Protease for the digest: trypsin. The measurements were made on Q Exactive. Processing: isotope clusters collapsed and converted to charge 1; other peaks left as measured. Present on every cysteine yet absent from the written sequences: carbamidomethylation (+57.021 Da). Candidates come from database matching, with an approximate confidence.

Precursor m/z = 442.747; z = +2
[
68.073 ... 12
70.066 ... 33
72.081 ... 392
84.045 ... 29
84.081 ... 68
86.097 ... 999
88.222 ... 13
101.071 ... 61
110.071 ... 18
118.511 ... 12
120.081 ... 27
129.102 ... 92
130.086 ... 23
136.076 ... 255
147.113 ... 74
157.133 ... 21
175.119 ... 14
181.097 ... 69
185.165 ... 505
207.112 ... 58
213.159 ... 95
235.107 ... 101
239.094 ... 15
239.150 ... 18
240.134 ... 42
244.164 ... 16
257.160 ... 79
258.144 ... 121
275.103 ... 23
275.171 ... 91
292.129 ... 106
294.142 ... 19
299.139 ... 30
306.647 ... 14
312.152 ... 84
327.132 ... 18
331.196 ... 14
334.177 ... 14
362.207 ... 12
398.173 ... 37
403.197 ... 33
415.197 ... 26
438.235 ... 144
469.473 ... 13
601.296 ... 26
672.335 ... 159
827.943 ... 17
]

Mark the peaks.
147.11,y1
275.17,y2
438.24,y3
601.30,y4
672.34,y5
213.16,b2
129.10,y1-H2O
130.09,y1-NH3
257.16,y2-H2O
258.14,y2-NH3
185.17,a2
207.11,int AY-CO
235.11,int AY
292.13,int YQ
299.14,int YY-CO
327.13,int YY
334.18,int VAY
398.17,int AYY
72.08,V immonium
84.05,Q-NH3 immonium
84.08,K-NH3 immonium
86.10,L/I immonium
101.07,Q immonium
136.08,Y immonium

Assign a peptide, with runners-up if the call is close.
#1 LVAYYQK | very high

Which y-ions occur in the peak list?
y1, y2, y3, y4 and y5.